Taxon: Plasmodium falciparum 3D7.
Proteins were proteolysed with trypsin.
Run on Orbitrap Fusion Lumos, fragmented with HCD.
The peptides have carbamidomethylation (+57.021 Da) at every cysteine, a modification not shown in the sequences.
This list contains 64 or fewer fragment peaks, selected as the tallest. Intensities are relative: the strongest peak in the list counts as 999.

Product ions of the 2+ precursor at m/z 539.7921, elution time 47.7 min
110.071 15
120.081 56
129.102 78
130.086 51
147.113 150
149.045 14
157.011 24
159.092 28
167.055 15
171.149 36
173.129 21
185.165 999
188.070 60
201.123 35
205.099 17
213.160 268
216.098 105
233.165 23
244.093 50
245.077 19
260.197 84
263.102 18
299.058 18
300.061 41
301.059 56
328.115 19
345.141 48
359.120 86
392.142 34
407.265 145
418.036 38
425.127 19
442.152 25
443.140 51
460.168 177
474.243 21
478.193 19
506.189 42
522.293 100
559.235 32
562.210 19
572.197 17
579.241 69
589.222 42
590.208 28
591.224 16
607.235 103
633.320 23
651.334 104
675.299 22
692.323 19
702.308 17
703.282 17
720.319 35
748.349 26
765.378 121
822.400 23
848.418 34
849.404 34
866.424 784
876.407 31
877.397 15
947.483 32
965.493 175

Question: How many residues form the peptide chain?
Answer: 9 residues in total.

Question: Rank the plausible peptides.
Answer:
1. IVTNEDFLK, probability 0.99

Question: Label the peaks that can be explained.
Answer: F immonium = 120.081; y1-H2O = 129.102; y1-NH3 = 130.086; y1 = 147.113; int VT-CO = 173.129; a2 = 185.165; int VT = 201.123; b2 = 213.160; int TN = 216.098; int NE = 244.093; int ED = 245.077; y2 = 260.197; int DF = 263.102; int TNE = 345.141; int NED = 359.120; int EDF = 392.142; y3 = 407.265; int TNED = 460.168; y8-H2O^2 = 474.243; int NEDF = 506.189; y4 = 522.293; y5-H2O = 633.320; y5 = 651.334; y6-NH3 = 748.349; y6 = 765.378; y7-H2O = 848.418; y7-NH3 = 849.404; y7 = 866.424; y8-H2O = 947.483; y8 = 965.493

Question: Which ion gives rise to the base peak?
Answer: What appears at m/z 185.165 is a2, namely the first 2 residues (IV), charge 1+, minus CO.

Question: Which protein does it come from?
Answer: MSP7-like protein (PF3D7_1334500, Q8IDY3), residues 275 to 283.